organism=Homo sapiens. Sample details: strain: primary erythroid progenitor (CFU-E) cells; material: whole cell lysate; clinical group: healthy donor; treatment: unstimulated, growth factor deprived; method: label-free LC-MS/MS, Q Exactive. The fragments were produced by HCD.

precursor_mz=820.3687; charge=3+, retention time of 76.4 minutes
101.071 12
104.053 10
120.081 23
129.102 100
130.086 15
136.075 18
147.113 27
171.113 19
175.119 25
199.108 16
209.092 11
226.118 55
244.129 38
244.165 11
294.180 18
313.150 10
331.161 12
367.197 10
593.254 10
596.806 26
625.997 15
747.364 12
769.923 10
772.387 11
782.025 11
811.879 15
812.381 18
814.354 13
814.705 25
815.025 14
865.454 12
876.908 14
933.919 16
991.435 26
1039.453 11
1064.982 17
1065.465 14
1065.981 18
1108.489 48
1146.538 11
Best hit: DKSFDDEESVDGNRPSSAASAFK
P(correct): 90%
PTMs: none
Formula: C102H155N29O42
Cleavages seen: 10 of 22
Protein's organism: Homo sapiens
Observed mass: 2458.084 Da
Fragment assignments:
120.081,imm. F
129.102,y1-H2O
130.086,y1-NH3
147.113,y1
226.118,b2-H2O
244.129,b2
294.180,y2
313.150,b3-H2O
331.161,b3
593.254,b5
596.806,y12^2
747.364,y15^2
782.025,y22^3
811.879,y16^2
812.381,y16^2 13C
814.354,precursor-H2O^3
814.705,precursor-NH3^3
933.919,y18^2
991.435,y19^2
1064.982,y20^2
1108.489,y21^2